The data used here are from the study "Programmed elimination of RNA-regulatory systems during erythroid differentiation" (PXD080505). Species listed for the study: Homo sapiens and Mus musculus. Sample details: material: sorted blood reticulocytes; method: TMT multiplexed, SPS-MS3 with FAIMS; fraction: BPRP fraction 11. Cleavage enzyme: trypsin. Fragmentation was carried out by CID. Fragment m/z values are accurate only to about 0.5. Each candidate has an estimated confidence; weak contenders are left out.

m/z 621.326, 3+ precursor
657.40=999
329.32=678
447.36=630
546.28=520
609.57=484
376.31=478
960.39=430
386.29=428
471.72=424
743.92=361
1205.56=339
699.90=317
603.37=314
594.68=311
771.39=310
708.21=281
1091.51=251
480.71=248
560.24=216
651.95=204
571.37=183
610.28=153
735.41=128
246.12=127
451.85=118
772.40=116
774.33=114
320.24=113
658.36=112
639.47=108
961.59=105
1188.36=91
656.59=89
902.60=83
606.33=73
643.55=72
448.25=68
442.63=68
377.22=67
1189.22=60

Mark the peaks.
329.32 -> y4++; 376.31 -> y1; 377.22 -> y1 M+1; 386.29 -> y5++; 442.63 -> y6-H2O++; 447.36 -> y2; 448.25 -> y2 M+1; 451.85 -> y6++; 471.72 -> b7-H2O++; 480.71 -> b7++; 546.28 -> b8++; 603.37 -> b9++; 639.47 -> y4-H2O; 651.95 -> b10++; 657.40 -> y4; 658.36 -> y4 M+1; 708.21 -> b11++; 743.92 -> b12++; 771.39 -> y5; 772.40 -> y5 M+1; 774.33 -> b6; 902.60 -> y6; 960.39 -> b7; 961.59 -> b7 M+1; 1091.51 -> b8; 1205.56 -> b9

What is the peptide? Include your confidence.
(+229.16)-GGNNDSWMNPLAK(+229.16), firm, 99%

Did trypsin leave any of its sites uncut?
There are none.

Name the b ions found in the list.
b6, b7, b8, b9, b10, b11 and b12.

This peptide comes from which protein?
Trinucleotide repeat-containing gene 6B protein (TNRC6B, Q9UPQ9, Homo sapiens), residues 1052 to 1064 (shared; other genes: 1).

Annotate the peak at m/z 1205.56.
Identity of m/z 1205.56: b9 - the first 9 residues (GGNNDSWMN), charge 1+.